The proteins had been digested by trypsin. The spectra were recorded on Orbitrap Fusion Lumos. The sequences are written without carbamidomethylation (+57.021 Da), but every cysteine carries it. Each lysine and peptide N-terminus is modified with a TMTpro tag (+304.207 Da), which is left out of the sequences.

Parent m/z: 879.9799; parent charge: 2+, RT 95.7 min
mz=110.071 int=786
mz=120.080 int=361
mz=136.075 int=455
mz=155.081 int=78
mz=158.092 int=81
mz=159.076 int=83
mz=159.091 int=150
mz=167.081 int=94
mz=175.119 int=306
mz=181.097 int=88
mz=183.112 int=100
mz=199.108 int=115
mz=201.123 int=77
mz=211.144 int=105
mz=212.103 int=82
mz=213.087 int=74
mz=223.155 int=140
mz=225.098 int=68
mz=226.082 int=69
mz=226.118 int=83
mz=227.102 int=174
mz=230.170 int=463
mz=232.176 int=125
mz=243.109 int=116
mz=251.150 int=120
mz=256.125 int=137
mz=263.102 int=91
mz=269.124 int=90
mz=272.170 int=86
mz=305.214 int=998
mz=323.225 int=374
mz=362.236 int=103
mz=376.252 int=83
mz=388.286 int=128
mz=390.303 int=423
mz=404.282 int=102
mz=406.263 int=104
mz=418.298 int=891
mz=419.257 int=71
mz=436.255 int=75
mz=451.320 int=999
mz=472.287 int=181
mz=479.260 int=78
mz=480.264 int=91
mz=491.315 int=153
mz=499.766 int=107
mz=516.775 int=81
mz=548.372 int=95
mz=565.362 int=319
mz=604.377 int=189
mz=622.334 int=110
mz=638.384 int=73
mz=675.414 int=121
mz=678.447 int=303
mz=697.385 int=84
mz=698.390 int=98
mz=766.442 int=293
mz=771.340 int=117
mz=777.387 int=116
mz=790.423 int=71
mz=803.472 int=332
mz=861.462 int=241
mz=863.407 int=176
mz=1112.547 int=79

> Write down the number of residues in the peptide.
9 residues long.

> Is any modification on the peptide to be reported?
Negative.

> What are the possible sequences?
* LWAQMQMDK (confidence 0.95)

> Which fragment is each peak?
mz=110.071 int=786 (?)
mz=120.080 int=361 (?)
mz=136.075 int=455 (?)
mz=155.081 int=78 (?)
mz=158.092 int=81 (?)
mz=159.076 int=83 (?)
mz=159.091 int=150 (immonium W)
mz=167.081 int=94 (?)
mz=175.119 int=306 (?)
mz=181.097 int=88 (?)
mz=183.112 int=100 (?)
mz=199.108 int=115 (?)
mz=201.123 int=77 (?)
mz=211.144 int=105 (?)
mz=212.103 int=82 (?)
mz=213.087 int=74 (?)
mz=223.155 int=140 (?)
mz=225.098 int=68 (?)
mz=226.082 int=69 (?)
mz=226.118 int=83 (?)
mz=227.102 int=174 (?)
mz=230.170 int=463 (?)
mz=232.176 int=125 (?)
mz=243.109 int=116 (?)
mz=251.150 int=120 (?)
mz=256.125 int=137 (?)
mz=263.102 int=91 (?)
mz=269.124 int=90 (?)
mz=272.170 int=86 (?)
mz=305.214 int=998 (tag ion)
mz=323.225 int=374 (?)
mz=362.236 int=103 (?)
mz=376.252 int=83 (?)
mz=388.286 int=128 (?)
mz=390.303 int=423 (a1)
mz=404.282 int=102 (?)
mz=406.263 int=104 (?)
mz=418.298 int=891 (b1)
mz=419.257 int=71 (?)
mz=436.255 int=75 (?)
mz=451.320 int=999 (y1)
mz=472.287 int=181 (?)
mz=479.260 int=78 (?)
mz=480.264 int=91 (?)
mz=491.315 int=153 (?)
mz=499.766 int=107 (?)
mz=516.775 int=81 (?)
mz=548.372 int=95 (?)
mz=565.362 int=319 (?)
mz=604.377 int=189 (b2)
mz=622.334 int=110 (?)
mz=638.384 int=73 (?)
mz=675.414 int=121 (b3)
mz=678.447 int=303 (?)
mz=697.385 int=84 (y3)
mz=698.390 int=98 (?)
mz=766.442 int=293 (?)
mz=771.340 int=117 (?)
mz=777.387 int=116 (?)
mz=790.423 int=71 (?)
mz=803.472 int=332 (b4)
mz=861.462 int=241 (?)
mz=863.407 int=176 (?)
mz=1112.547 int=79 (?)

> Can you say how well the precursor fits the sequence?
Calculated m/z: 879.9800; error: -0.1 ppm.